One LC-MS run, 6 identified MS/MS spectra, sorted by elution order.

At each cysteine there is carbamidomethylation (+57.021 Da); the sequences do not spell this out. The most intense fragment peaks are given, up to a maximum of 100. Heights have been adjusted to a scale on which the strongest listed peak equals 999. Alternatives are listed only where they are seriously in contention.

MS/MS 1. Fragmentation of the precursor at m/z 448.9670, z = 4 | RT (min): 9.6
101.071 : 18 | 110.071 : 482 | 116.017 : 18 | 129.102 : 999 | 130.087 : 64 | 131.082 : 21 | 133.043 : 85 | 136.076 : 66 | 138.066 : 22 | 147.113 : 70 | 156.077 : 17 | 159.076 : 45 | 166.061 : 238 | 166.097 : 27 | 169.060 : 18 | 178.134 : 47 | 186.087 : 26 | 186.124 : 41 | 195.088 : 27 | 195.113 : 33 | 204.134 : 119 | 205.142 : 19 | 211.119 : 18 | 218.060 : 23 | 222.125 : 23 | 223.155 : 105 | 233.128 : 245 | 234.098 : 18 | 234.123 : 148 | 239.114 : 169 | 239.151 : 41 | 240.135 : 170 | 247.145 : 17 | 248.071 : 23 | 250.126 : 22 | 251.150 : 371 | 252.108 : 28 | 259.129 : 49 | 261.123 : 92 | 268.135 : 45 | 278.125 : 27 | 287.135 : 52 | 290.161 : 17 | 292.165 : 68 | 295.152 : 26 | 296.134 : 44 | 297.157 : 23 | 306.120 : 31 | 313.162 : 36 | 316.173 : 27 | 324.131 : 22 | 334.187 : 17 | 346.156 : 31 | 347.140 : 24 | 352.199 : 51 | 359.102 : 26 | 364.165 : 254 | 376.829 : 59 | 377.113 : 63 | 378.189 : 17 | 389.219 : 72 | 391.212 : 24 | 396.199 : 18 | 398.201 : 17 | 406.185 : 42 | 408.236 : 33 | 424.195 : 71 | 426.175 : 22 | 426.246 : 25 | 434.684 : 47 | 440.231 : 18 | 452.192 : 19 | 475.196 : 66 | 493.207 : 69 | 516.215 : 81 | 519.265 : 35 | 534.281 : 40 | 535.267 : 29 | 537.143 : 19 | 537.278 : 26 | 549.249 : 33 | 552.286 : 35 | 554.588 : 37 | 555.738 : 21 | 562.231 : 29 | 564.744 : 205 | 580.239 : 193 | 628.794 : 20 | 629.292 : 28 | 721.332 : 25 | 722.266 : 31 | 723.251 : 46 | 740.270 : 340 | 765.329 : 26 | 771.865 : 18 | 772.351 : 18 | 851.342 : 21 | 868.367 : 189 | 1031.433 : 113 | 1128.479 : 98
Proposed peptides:
* IHTGQKPYKCSECGK 0.99
Modifications: only the fixed ones; Calculated mass: 1791.8396 Da
Labelled peaks:
m/z 147.113: y1+
m/z 204.134: y2+
m/z 364.165: y3+
m/z 493.207: y4+
m/z 580.239: y5+
m/z 740.270: y6+
m/z 868.367: y7+
m/z 434.684: y7++
m/z 1031.433: y8+
m/z 516.215: y8++
m/z 1128.479: y9+
m/z 564.744: y9++
m/z 376.829: y9+++
m/z 628.794: y10++
m/z 721.332: y12++
m/z 771.865: y13++
m/z 251.150: b2+
m/z 352.199: b3+
m/z 537.278: b5+
m/z 129.102: y1-H2O+
m/z 130.087: y1-NH3+
m/z 186.124: y2-H2O+
m/z 346.156: y3-H2O+
m/z 347.140: y3-NH3+
m/z 475.196: y4-H2O+
m/z 562.231: y5-H2O+
m/z 722.266: y6-H2O+
m/z 723.251: y6-NH3+
m/z 851.342: y7-NH3+
m/z 426.175: y7-NH3++
m/z 555.738: y9-H2O++
m/z 334.187: b3-H2O+
m/z 391.212: b4-H2O+
m/z 519.265: b5-H2O+
m/z 223.155: a2+
m/z 131.082: internal-TG-CO
m/z 159.076: internal-TG
m/z 186.087: internal-GQ
m/z 211.119: internal-HT-CO
m/z 218.060: internal-CG
m/z 233.128: internal-PY-CO
m/z 239.114: internal-HT
m/z 248.071: internal-CS
m/z 261.123: internal-PY
m/z 278.125: internal-HTG-H2O
m/z 287.135: internal-TGQ
m/z 292.165: internal-YK
m/z 296.134: internal-HTG
m/z 359.102: internal-CSE-H2O
m/z 377.113: internal-CSE
m/z 389.219: internal-KPY
m/z 424.195: internal-HTGQ
m/z 537.143: internal-CSEC
m/z 549.249: internal-PYKC
m/z 765.329: internal-PYKCSE
m/z 101.071: imm. Q
m/z 110.071: imm. H
m/z 133.043: imm. C(cam)
m/z 136.076: imm. Y
m/z 629.292: y10++ isotope

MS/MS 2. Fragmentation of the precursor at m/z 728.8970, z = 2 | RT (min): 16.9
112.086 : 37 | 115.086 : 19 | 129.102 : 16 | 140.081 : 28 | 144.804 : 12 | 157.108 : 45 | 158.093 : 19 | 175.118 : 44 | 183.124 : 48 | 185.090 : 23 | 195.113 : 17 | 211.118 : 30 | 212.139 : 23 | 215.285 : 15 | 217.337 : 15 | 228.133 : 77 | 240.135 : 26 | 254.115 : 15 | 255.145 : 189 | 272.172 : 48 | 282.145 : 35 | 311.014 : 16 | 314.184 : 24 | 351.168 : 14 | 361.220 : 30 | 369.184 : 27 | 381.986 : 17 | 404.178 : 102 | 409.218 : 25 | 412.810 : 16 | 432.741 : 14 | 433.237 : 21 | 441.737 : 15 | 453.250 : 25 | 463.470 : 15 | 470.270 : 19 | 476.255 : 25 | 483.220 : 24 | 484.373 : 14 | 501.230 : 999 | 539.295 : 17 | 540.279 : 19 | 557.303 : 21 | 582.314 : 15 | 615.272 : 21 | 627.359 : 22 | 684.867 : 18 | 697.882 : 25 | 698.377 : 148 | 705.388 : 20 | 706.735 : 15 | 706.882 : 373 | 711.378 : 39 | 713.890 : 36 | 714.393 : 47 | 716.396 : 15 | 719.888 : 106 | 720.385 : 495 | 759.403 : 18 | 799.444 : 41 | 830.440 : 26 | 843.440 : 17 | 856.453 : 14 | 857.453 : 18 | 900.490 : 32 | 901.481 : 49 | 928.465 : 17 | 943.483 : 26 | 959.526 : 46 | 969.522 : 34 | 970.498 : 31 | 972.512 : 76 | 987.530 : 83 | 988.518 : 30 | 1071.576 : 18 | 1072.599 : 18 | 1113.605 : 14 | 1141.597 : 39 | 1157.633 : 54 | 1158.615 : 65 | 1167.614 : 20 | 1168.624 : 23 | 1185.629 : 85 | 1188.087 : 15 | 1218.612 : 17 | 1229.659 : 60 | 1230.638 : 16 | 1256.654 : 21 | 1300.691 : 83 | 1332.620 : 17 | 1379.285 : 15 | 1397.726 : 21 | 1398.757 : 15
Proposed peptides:
* RAASVAAATTSPTPR 0.99
Modifications: none; Calculated mass: 1455.7794 Da
Labelled peaks:
m/z 175.118: y1+
m/z 272.172: y2+
m/z 470.270: y4+
m/z 557.303: y5+
m/z 759.403: y7+
m/z 830.440: y8+
m/z 901.481: y9+
m/z 972.512: y10+
m/z 1071.576: y11+
m/z 1158.615: y12+
m/z 1229.659: y13+
m/z 1300.691: y14+
m/z 627.359: b7+
m/z 314.184: b7++
m/z 799.444: b9+
m/z 900.490: b10+
m/z 987.530: b11+
m/z 1185.629: b13+
m/z 157.108: y1-H2O+
m/z 158.093: y1-NH3+
m/z 255.145: y2-NH3+
m/z 453.250: y4-NH3+
m/z 540.279: y5-NH3+
m/z 1141.597: y12-NH3+
m/z 211.118: b2-NH3+
m/z 369.184: b4-NH3+
m/z 539.295: b6-NH3+
m/z 441.737: b10-H2O++
m/z 969.522: b11-H2O+
m/z 970.498: b11-NH3+
m/z 1167.614: b13-H2O+
m/z 959.526: a11+
m/z 1157.633: a13+
m/z 719.888: precursor-H2O++
m/z 720.385: precursor-NH3++
m/z 112.086: imm. R-NH3
m/z 1168.624: b13-H2O+ isotope

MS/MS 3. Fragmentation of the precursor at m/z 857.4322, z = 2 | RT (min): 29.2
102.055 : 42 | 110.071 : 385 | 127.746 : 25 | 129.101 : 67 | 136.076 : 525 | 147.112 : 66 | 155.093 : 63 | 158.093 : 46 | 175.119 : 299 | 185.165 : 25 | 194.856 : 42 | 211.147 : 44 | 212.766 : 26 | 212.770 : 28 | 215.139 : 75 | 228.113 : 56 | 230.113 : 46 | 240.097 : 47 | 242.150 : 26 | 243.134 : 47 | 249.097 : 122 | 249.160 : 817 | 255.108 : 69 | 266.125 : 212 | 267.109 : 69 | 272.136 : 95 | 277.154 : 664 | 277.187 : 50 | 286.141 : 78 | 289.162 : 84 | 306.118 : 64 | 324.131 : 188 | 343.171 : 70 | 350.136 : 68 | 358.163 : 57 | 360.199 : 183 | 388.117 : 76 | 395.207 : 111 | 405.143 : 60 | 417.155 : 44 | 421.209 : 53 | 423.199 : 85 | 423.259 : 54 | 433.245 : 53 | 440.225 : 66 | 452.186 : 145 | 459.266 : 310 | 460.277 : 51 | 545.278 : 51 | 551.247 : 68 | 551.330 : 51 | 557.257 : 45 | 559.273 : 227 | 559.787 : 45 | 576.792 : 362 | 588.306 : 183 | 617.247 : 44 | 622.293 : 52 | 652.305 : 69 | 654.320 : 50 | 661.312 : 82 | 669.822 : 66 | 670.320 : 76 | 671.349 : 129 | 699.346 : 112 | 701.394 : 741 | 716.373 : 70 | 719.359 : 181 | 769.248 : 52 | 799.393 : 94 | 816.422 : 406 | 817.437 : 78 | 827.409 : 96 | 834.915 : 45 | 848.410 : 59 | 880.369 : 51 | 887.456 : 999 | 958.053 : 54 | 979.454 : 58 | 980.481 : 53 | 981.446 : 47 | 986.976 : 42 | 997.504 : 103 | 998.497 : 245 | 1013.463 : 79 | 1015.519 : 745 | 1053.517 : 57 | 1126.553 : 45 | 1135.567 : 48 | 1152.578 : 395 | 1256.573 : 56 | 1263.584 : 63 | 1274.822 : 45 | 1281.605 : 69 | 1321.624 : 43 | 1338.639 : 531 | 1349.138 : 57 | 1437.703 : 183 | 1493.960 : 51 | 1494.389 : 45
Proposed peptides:
* YLVGEHQADLEVANR 0.99
Modifications: none; Calculated mass: 1712.8482 Da
Labelled peaks:
m/z 175.119: y1+
m/z 289.162: y2+
m/z 360.199: y3+
m/z 459.266: y4+
m/z 588.306: y5+
m/z 701.394: y6+
m/z 816.422: y7+
m/z 887.456: y8+
m/z 1015.519: y9+
m/z 1152.578: y10+
m/z 576.792: y10++
m/z 1281.605: y11+
m/z 1338.639: y12+
m/z 669.822: y12++
m/z 1437.703: y13+
m/z 719.359: y13++
m/z 277.154: b2+
m/z 433.245: b4+
m/z 699.346: b6+
m/z 827.409: b7+
m/z 1013.463: b9+
m/z 1126.553: b10+
m/z 158.093: y1-NH3+
m/z 272.136: y2-NH3+
m/z 343.171: y3-NH3+
m/z 799.393: y7-NH3+
m/z 997.504: y9-H2O+
m/z 998.497: y9-NH3+
m/z 1321.624: y12-NH3+
m/z 661.312: y12-NH3++
m/z 249.160: a2+
m/z 671.349: a6+
m/z 215.139: internal-LE-CO
m/z 243.134: internal-LE
m/z 249.097: internal-EH-H2O
m/z 266.125: internal-HQ
m/z 267.109: internal-EH
m/z 286.141: internal-VGE
m/z 306.118: internal-GEH-H2O
m/z 324.131: internal-GEH
m/z 358.163: internal-DLE
m/z 423.199: internal-VGEH
m/z 452.186: internal-GEHQ
m/z 102.055: imm. E
m/z 110.071: imm. H
m/z 136.076: imm. Y
m/z 670.320: y12++ isotope

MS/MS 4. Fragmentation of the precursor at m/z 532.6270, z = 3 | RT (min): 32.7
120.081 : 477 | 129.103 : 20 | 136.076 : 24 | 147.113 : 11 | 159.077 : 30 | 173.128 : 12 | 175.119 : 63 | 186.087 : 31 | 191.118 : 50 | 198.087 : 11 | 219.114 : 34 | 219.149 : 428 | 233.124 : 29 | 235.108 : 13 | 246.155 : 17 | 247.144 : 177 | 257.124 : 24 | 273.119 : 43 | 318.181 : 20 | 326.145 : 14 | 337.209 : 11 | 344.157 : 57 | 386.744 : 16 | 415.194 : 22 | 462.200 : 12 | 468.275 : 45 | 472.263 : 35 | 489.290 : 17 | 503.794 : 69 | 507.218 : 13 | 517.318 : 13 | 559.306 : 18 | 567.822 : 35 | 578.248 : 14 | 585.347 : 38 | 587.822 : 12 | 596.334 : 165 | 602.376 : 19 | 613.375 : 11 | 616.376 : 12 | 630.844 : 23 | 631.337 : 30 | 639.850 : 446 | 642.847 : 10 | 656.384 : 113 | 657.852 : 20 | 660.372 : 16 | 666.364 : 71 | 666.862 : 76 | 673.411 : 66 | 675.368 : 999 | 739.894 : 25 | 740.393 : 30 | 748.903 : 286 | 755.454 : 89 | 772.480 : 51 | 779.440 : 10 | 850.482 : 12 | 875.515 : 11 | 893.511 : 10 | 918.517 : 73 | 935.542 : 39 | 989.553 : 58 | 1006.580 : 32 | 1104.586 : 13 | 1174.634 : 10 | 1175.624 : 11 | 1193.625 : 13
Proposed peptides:
* VFASGQAYVALSRAR 0.99
Modifications: none; Calculated mass: 1594.8580 Da
Labelled peaks:
m/z 175.119: y1+
m/z 246.155: y2+
m/z 489.290: y4+
m/z 602.376: y5+
m/z 673.411: y6+
m/z 337.209: y6++
m/z 772.480: y7+
m/z 386.744: y7++
m/z 935.542: y8+
m/z 468.275: y8++
m/z 1006.580: y9+
m/z 503.794: y9++
m/z 567.822: y10++
m/z 596.334: y11++
m/z 639.850: y12++
m/z 675.368: y13++
m/z 748.903: y14++
m/z 247.144: b2+
m/z 318.181: b3+
m/z 472.263: y4-NH3+
m/z 585.347: y5-NH3+
m/z 656.384: y6-NH3+
m/z 755.454: y7-NH3+
m/z 918.517: y8-NH3+
m/z 989.553: y9-NH3+
m/z 559.306: y10-NH3++
m/z 1174.634: y11-NH3+
m/z 587.822: y11-NH3++
m/z 630.844: y12-H2O++
m/z 631.337: y12-NH3++
m/z 666.364: y13-H2O++
m/z 739.894: y14-H2O++
m/z 740.393: y14-NH3++
m/z 666.862: b13-H2O++
m/z 219.149: a2+
m/z 159.077: internal-AS
m/z 186.087: internal-GQ
m/z 191.118: internal-FA-CO
m/z 219.114: internal-FA
m/z 235.108: internal-AY
m/z 257.124: internal-GQA
m/z 273.119: internal-SGQ
m/z 344.157: internal-ASGQ
m/z 120.081: imm. F
m/z 136.076: imm. Y

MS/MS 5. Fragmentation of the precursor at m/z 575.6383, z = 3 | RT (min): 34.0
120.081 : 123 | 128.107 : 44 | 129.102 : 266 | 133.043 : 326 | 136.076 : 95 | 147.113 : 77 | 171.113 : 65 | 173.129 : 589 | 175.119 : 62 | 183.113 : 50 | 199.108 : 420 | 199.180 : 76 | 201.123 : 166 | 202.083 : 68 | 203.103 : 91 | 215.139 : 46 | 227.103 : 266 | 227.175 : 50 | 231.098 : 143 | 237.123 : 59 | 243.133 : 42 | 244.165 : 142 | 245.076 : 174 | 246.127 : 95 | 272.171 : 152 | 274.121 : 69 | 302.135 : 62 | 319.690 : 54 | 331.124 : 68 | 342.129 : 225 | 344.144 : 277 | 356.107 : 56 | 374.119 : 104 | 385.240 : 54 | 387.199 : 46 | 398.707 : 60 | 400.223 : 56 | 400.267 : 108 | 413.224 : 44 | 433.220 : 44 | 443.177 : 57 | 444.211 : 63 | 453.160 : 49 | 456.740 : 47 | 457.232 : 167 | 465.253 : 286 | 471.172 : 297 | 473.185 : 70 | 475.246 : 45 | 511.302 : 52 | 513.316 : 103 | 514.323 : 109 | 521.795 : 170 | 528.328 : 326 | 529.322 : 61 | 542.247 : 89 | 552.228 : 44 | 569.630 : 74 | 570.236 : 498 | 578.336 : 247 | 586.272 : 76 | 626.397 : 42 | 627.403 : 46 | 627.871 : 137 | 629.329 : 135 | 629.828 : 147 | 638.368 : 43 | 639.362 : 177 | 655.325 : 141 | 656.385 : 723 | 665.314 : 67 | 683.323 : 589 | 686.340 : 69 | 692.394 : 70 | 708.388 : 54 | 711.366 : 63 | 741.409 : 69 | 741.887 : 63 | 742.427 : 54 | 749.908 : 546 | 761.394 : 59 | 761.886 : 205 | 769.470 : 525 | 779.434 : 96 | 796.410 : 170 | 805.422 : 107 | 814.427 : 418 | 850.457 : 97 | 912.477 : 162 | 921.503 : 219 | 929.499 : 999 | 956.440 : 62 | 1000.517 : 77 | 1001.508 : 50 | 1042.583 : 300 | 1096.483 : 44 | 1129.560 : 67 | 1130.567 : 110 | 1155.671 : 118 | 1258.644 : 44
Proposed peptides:
* PEDEVLICIQQRPK 0.99
Modifications: only the fixed ones; Calculated mass: 1723.8927 Da
Labelled peaks:
m/z 147.113: y1+
m/z 244.165: y2+
m/z 400.267: y3+
m/z 528.328: y4+
m/z 656.385: y5+
m/z 769.470: y6+
m/z 385.240: y6++
m/z 929.499: y7+
m/z 465.253: y7++
m/z 1042.583: y8+
m/z 521.795: y8++
m/z 1155.671: y9+
m/z 578.336: y9++
m/z 627.871: y10++
m/z 692.394: y11++
m/z 749.908: y12++
m/z 814.427: y13++
m/z 227.103: b2+
m/z 342.129: b3+
m/z 471.172: b4+
m/z 570.236: b5+
m/z 683.323: b6+
m/z 796.410: b7+
m/z 956.440: b8+
m/z 129.102: y1-H2O+
m/z 511.302: y4-NH3+
m/z 639.362: y5-NH3+
m/z 912.477: y7-NH3+
m/z 456.740: y7-NH3++
m/z 805.422: y13-H2O++
m/z 453.160: b4-H2O+
m/z 552.228: b5-H2O+
m/z 665.314: b6-H2O+
m/z 199.108: a2+
m/z 443.177: a4+
m/z 542.247: a5+
m/z 569.630: precursor-H2O+++
m/z 199.180: internal-LI-CO
m/z 227.175: internal-LI
m/z 245.076: internal-ED
m/z 246.127: internal-IC-CO
m/z 274.121: internal-IC
m/z 344.144: internal-DEV
m/z 356.107: internal-EDE-H2O
m/z 374.119: internal-EDE
m/z 413.224: internal-QQR
m/z 457.232: internal-DEVL
m/z 473.185: internal-EDEV
m/z 133.043: imm. C(cam)

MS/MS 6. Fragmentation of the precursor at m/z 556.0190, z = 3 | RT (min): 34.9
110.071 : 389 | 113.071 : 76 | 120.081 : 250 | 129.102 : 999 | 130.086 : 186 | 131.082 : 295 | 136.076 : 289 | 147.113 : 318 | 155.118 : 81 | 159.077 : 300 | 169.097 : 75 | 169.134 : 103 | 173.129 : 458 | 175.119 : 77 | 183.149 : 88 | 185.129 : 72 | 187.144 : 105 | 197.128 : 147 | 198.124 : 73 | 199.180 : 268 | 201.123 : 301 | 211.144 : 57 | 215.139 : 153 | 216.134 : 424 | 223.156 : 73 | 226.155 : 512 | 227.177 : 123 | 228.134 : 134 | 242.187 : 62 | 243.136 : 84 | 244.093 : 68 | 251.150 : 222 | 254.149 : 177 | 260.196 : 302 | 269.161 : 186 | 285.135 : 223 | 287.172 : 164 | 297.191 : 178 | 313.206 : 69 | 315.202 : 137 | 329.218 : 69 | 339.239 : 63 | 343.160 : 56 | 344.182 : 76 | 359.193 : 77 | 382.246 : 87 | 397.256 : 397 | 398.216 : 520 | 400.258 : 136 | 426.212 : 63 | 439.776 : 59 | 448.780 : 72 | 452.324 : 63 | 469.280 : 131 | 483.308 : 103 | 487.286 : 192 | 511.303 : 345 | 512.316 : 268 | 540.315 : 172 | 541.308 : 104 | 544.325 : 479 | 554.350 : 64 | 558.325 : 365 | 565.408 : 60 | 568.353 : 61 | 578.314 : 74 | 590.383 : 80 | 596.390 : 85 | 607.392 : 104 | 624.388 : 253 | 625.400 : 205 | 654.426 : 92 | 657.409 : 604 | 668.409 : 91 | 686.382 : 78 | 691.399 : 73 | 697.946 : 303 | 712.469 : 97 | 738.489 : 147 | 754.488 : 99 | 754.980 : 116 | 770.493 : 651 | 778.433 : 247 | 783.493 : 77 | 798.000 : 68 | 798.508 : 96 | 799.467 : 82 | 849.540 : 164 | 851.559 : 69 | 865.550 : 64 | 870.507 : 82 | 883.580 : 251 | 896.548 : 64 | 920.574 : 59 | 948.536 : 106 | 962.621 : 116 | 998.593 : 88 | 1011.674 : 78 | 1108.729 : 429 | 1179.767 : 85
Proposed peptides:
* ASISKAPKIIIFHLK 0.99
Modifications: none; Calculated mass: 1665.0341 Da
Labelled peaks:
m/z 147.113: y1+
m/z 260.196: y2+
m/z 397.256: y3+
m/z 544.325: y4+
m/z 657.409: y5+
m/z 770.493: y6+
m/z 883.580: y7+
m/z 1011.674: y8+
m/z 1108.729: y9+
m/z 1179.767: y10+
m/z 590.383: y10++
m/z 654.426: y11++
m/z 697.946: y12++
m/z 754.488: y13++
m/z 798.000: y14++
m/z 159.077: b2+
m/z 359.193: b4+
m/z 487.286: b5+
m/z 558.325: b6+
m/z 896.548: b9+
m/z 448.780: b9++
m/z 129.102: y1-H2O+
m/z 130.086: y1-NH3+
m/z 242.187: y2-H2O+
m/z 254.149: b3-H2O+
m/z 469.280: b5-H2O+
m/z 540.315: b6-H2O+
m/z 439.776: b9-H2O++
m/z 131.082: a2+
m/z 269.161: internal-SKA-H2O
m/z 287.172: internal-SKA
m/z 297.191: internal-KAP
m/z 329.218: internal-ISK
m/z 339.239: internal-PKI
m/z 398.216: internal-IFH
m/z 400.258: internal-ISKA
m/z 452.324: internal-PKII
m/z 511.303: internal-IIFH
m/z 565.408: internal-PKIII
m/z 110.071: imm. H
m/z 120.081: imm. F
m/z 798.508: y14++ isotope

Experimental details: Sample details: run type: standard. Fragmented by HCD. These are synthetic peptides, not a digest.